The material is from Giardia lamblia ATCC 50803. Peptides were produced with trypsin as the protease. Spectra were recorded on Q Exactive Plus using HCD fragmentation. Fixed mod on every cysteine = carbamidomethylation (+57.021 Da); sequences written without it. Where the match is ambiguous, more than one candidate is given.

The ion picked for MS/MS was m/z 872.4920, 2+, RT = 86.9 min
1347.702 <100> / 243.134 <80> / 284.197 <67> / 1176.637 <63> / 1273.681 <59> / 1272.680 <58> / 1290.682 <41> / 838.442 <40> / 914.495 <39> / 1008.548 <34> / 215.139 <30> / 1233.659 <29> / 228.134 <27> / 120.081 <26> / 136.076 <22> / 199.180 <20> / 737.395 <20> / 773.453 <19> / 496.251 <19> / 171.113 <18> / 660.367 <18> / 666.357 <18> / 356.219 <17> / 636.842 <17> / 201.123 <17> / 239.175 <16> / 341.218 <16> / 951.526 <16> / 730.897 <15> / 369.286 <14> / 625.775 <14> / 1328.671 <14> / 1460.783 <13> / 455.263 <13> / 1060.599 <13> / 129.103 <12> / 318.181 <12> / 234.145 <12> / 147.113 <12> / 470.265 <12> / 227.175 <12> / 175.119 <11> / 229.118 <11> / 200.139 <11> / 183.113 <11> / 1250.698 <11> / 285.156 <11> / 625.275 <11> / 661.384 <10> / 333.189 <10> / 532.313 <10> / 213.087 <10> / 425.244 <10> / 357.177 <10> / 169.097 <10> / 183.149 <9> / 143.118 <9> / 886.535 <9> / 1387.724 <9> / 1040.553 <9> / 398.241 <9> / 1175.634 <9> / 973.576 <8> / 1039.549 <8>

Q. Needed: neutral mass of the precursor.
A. 1742.969 Da, the result of (m/z minus 1.00728) times 2.

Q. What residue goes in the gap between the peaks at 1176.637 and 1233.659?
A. The difference is 57.022, which corresponds to glycine (G), residue mass 57.021.

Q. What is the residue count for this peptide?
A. 19 residues.

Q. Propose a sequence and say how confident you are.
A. IGIIGGGPAGLTAGIYASR
Match probability: 99%

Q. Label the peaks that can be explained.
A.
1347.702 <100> y(15)+ / 243.134 <80> unassigned / 284.197 <67> b(3)+ / 1176.637 <63> y(12)+ / 1273.681 <59> y(14)-H2O+ isotope / 1272.680 <58> y(14)-H2O+ / 1290.682 <41> y(14)+ / 838.442 <40> y(8)+ / 914.495 <39> unassigned / 1008.548 <34> y(10)+ / 215.139 <30> internal LT / 1233.659 <29> y(13)+ / 228.134 <27> internal IGG / 120.081 <26> unassigned / 136.076 <22> imm(Y) / 199.180 <20> internal II-CO / 737.395 <20> y(7)+ / 773.453 <19> unassigned / 496.251 <19> y(4)+ / 171.113 <18> b(2)+ / 660.367 <18> unassigned / 666.357 <18> y(6)+ / 356.219 <17> unassigned / 636.842 <17> y(14)-H2O++ / 201.123 <17> unassigned / 239.175 <16> unassigned / 341.218 <16> internal GIIG / 951.526 <16> y(9)+ / 730.897 <15> y(16)++ / 369.286 <14> unassigned / 625.775 <14> unassigned / 1328.671 <14> unassigned / 1460.783 <13> y(16)+ / 455.263 <13> unassigned / 1060.599 <13> unassigned / 129.103 <12> unassigned / 318.181 <12> unassigned / 234.145 <12> unassigned / 147.113 <12> unassigned / 470.265 <12> unassigned / 227.175 <12> internal II / 175.119 <11> y(1)+ / 229.118 <11> unassigned / 200.139 <11> unassigned / 183.113 <11> unassigned / 1250.698 <11> unassigned / 285.156 <11> internal IGGG / 625.275 <11> unassigned / 661.384 <10> unassigned / 333.189 <10> y(3)+ / 532.313 <10> unassigned / 213.087 <10> unassigned / 425.244 <10> unassigned / 357.177 <10> unassigned / 169.097 <10> internal PA / 183.149 <9> unassigned / 143.118 <9> a(2)+ / 886.535 <9> unassigned / 1387.724 <9> unassigned / 1040.553 <9> unassigned / 398.241 <9> unassigned / 1175.634 <9> unassigned / 973.576 <8> unassigned / 1039.549 <8> unassigned

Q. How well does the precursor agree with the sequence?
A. Taking 872.4912 as the calculated m/z, the error equals +0.9 ppm.

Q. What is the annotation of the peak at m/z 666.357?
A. The ion y(6)+ gives the peak at m/z 666.357; it corresponds to the last 6 residues (GIYASR), charge 1+.

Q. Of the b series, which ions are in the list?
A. b2 and b3.

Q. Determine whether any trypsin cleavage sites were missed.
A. Missed sites: 0.